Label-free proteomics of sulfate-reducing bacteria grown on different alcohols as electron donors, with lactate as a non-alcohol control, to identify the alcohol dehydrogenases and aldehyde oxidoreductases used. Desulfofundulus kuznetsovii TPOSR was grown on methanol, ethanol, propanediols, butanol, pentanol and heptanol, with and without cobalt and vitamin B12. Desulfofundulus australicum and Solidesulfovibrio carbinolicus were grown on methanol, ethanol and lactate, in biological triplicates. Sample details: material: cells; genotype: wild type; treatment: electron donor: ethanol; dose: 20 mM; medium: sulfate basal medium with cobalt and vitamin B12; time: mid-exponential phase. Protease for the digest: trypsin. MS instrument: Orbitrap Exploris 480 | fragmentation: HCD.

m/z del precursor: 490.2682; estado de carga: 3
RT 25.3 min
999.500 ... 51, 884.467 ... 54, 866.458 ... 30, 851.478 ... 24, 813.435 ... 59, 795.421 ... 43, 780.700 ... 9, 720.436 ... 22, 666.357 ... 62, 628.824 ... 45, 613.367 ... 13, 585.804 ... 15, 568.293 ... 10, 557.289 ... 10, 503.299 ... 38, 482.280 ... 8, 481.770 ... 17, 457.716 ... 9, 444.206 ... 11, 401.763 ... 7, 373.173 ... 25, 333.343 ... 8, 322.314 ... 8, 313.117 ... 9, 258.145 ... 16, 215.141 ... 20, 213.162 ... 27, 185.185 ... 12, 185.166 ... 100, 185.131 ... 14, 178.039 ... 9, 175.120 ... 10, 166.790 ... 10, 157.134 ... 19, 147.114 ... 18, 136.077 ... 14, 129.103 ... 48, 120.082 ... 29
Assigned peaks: imm F (120.082), y(1)-H2O (129.103), imm Y (136.077), y(1) (147.114), a(2) (185.166), b(2) (213.162), int SGL (258.145), int SGLD (373.173), y(4) (503.299), y(11)++ (628.824), y(6)-H2O (795.421), y(6) (813.435), y(7)-H2O (866.458), y(7) (884.467), y(8) (999.500)
Call: IVSGLDAFYAERK, 0.99
Monoisotopic mass: 1467.7722 Da | Error: +7.2 ppm | Source protein: Uncharacterized protein (C3Y92_04945, A0A4V0YRD7) | Position in protein: 103-115 | Neutral mass: 1467.783 Da